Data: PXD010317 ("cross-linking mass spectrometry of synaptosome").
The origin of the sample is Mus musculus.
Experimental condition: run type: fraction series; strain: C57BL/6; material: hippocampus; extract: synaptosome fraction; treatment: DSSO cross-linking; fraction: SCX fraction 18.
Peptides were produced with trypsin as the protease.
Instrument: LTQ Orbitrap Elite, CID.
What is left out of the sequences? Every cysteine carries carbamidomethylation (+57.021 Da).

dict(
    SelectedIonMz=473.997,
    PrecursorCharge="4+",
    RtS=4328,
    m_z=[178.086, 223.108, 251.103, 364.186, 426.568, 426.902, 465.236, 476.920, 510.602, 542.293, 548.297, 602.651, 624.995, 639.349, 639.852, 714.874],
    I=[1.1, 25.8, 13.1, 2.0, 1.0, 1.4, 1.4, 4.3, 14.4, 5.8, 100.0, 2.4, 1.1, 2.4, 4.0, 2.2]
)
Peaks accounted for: y12 2+ (714.874), y12 3+ (476.920), y13 3+ +T (510.602), y14 3+ +L (548.297), y15 3+ +Y (602.651), b2 +SY (251.103), b3 +L (364.186), b4 +T (465.236), a2 (223.108)
Candidates:
1) SYLTPVRDEEAESLRK - strong, 90%
Molecular formula: C81H133N23O29
Theoretical neutral mass: 1891.9640 Da
Matched intensity: 91%
Cleavages seen: 4 of 15
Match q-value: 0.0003
Taxon: Mus musculus